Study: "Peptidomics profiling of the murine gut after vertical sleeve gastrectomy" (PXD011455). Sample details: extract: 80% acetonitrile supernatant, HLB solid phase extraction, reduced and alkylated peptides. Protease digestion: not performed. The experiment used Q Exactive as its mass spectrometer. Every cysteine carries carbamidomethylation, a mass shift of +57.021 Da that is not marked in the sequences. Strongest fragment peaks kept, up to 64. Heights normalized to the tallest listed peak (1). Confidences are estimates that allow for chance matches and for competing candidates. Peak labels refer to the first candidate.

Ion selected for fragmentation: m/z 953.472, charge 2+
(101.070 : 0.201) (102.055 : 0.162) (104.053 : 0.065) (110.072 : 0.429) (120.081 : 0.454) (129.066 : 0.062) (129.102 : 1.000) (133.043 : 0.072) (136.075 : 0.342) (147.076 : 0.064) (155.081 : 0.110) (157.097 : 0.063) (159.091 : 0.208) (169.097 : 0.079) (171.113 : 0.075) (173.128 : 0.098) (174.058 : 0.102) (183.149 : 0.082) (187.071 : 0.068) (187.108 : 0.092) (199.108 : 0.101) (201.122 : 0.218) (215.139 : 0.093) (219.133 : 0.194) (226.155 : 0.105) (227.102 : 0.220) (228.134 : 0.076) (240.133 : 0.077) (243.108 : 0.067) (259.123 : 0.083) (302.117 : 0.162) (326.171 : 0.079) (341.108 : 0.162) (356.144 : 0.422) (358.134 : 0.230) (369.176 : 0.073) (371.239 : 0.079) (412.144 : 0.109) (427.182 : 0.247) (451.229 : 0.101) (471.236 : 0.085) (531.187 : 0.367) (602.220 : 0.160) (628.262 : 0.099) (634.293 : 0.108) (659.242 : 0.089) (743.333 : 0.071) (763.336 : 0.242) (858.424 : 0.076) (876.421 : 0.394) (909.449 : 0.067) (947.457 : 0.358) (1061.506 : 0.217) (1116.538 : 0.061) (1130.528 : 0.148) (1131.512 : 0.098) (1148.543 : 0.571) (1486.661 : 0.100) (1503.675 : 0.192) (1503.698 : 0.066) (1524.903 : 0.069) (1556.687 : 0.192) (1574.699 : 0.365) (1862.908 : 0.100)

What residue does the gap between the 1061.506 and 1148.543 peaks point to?
Peak-to-peak difference 87.037; matches serine (S), residue mass 87.032.

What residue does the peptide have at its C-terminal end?
Leucine or isoleucine, i.e. L/I.

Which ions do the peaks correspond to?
{"219.133": "y2", "187.108": "b2", "471.236": "b4", "634.293": "b5", "763.336": "b6", "876.421": "b7", "947.457": "b8", "1061.506": "b9", "1148.543": "b10", "1503.675": "b13", "1574.699": "b14", "201.122": "y2-18", "169.097": "b2-18", "858.424": "b7-18", "1130.528": "b10-18", "1131.512": "b10-17", "1486.661": "b13-17", "743.333": "b13-18(2+)", "1556.687": "b14-18", "199.108": "internal PE-28", "227.102": "internal PE", "356.144": "internal PEE", "427.182": "internal PEEA", "102.055": "immonium E", "110.072": "immonium H", "120.081": "immonium F", "136.075": "immonium Y"}

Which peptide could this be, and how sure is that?
1. SVFHYEIANSPEEAISL, strong

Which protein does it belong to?
14-3-3 protein sigma (Sfn, O70456), residues 177 to 193.

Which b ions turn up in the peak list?
b2, b4, b5, b6, b7, b8, b9, b10, b13 and b14.

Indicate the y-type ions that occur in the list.
y2.